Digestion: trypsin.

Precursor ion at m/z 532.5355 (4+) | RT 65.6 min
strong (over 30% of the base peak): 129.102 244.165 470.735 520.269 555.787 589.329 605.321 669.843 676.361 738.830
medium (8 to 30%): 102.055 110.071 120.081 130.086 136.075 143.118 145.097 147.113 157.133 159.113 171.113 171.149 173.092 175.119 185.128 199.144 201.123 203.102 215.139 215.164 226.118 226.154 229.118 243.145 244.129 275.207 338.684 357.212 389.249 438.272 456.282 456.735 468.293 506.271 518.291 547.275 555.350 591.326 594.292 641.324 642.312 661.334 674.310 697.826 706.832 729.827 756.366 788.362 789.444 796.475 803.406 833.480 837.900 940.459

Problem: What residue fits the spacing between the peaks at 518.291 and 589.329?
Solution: Delta = 71.038; match: alanine (A) (residue mass 71.037).

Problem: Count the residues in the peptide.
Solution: 20 residues long.

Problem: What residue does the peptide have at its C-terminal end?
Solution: Residue: lysine (K).

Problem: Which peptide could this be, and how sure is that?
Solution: KGSPTFGQHVAVELSAENKK (99%)

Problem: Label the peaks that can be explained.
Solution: 102.055 (E immonium) | 110.071 (H immonium) | 120.081 (F immonium) | 129.102 (y1-H2O) | 130.086 (y1-NH3) | 143.118 (internal VA-CO) | 147.113 (y1) | 171.113 (internal VA) | 201.123 (internal LS) | 229.118 (internal VE) | 243.145 (internal NK) | 275.207 (y2) | 338.684 (y6(2+)) | 389.249 (y3) | 470.735 (b9(2+)) | 518.291 (y4) | 520.269 (b10(2+)) | 547.275 (b11-NH3(2+)) | 555.787 (b11(2+)) | 589.329 (y5) | 605.321 (b12(2+)) | 661.334 (b13-NH3(2+)) | 669.843 (b13(2+)) | 676.361 (y6) | 789.444 (y7) | 803.406 (b8) | 940.459 (b9)

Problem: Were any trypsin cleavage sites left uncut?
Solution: The peptide has 2, after K1 and K19.

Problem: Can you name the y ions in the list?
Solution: y1, y2, y3, y4, y5, y6 and y7.